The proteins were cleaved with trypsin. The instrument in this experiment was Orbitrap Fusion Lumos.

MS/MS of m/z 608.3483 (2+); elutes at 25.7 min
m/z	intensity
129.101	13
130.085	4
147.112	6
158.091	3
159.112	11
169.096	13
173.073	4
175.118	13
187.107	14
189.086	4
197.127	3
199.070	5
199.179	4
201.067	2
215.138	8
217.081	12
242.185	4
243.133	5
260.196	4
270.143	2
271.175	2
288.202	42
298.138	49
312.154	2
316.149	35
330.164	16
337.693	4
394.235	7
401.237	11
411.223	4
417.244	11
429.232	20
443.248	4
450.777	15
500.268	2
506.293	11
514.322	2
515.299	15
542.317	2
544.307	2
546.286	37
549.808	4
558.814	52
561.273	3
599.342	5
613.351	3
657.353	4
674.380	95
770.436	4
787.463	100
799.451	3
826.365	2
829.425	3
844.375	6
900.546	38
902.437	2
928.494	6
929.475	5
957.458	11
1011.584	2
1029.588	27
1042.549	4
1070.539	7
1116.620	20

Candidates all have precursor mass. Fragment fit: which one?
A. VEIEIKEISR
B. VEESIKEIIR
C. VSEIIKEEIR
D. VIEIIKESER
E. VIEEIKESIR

Result: C, VSEIIKEEIR. Count the b and y ions that match: 3 for A, 5 for B, 20 for C, 3 for D and 5 for E.

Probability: 99%
Interpreted peaks:
| m/z | ion |
|---|---|
| 787.463 | y6+ |
| 674.380 | y5+ |
| 558.814 | y9++ |
| 298.138 | b3-H2O+ |
| 288.202 | y2+ |
| 900.546 | y7+ |
| 546.286 | y4+ |
| 316.149 | b3+ |
| 1029.588 | y8+ |
| 1116.620 | y9+ |
| 429.232 | b4+ |
| 330.164 | SEI internal |
| 515.299 | y8++ |
| 450.777 | y7++ |
| 187.107 | b2+ |
| 175.118 | y1+ |
| 169.096 | b2-H2O+ |
| 217.081 | SE internal |
| 506.293 | y8-H2O++ |
| 401.237 | a4+ |
| 159.112 | a2+ |
| 417.244 | y3+ |
| 215.138 | EI-CO internal |
| 394.235 | y6++ |
| 928.494 | b8+ |
| 243.133 | EI internal |
| 599.342 | prec-H2O++ |
| 199.070 | SE-H2O internal |
| 242.185 | IK internal |
| 189.086 | SE-CO internal |
| 549.808 | y9-H2O++ |
| 770.436 | y6-NH3+ |
| 337.693 | y5++ |
| 411.223 | b4-H2O+ |
| 657.353 | y5-NH3+ |
| 443.248 | SEII internal |
| 799.451 | b7+ |
| 158.091 | y1-NH3+ |
| 271.175 | y2-NH3+ |
| 1011.584 | y8-H2O+ |
| 514.322 | a5+ |
| 542.317 | b5+ |
| 500.268 | IKEE internal |
| 312.154 | SEI-H2O internal |